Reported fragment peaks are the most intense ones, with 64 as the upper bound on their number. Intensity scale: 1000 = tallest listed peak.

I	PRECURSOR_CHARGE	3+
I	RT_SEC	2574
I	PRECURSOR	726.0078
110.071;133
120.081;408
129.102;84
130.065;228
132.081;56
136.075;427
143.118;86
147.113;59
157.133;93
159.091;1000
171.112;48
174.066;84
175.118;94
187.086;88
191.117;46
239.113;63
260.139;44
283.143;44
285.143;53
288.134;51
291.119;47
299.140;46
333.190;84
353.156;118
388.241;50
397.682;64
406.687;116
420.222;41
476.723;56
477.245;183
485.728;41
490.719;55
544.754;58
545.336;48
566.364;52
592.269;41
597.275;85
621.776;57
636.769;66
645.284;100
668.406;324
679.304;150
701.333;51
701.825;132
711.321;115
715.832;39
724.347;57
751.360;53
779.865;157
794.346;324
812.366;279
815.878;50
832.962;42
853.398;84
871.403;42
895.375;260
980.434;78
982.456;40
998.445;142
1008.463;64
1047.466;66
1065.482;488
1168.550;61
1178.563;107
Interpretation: HTNPFNTWIGLTDSDGSWK [very high, 99%]
Mods: none | Chemical formula: C98H138N26O31 | Precursor mass error: -0.3 ppm | Share of listed intensity explained: 60% | Bonds covered: 15 of 18 | Source protein: Asialoglycoprotein receptor 2 (ASGR2, P07307) | Residues whose order the peaks leave open: H1-T2, P4-F5, T12-D13
Interpreted peaks: 159.091 -> immonium W | 1065.482 -> y10 | 120.081 -> immonium F | 812.366 -> b7 | 895.375 -> y8 | 477.245 -> y4 | 679.304 -> y6 | 998.445 -> b8 | 110.071 -> immonium H | 353.156 -> b3 | 406.687 -> b7^2 | 711.321 -> b6 | 1178.563 -> y11 | 143.118 -> internal IG-CO | 597.275 -> b5 | 129.102 -> y1-H2O | 333.190 -> y2 | 980.434 -> b8-H2O | 1047.466 -> y10-H2O | 1008.463 -> y9 | 397.682 -> b7-H2O^2 | 239.113 -> b2 | 1168.550 -> b10 | 147.113 -> y1 | 724.347 -> y13-H2O^2 | 490.719 -> b8-H2O^2 | 288.134 -> internal TW | 171.112 -> internal IG | 299.140 -> b5^2 | 260.139 -> internal TW-CO | 420.222 -> y3 | 592.269 -> y5

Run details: Sample: Homo sapiens. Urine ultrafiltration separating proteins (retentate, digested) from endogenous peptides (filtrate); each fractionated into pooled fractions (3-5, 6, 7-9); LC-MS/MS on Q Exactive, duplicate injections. Recorded for this sample: material: urine; clinical group: healthy; extract: protein fraction (ultrafiltration retentate, digested); fraction: fraction 7-9; method: LC-MS/MS, Q Exactive. Fragmentation was done with HCD.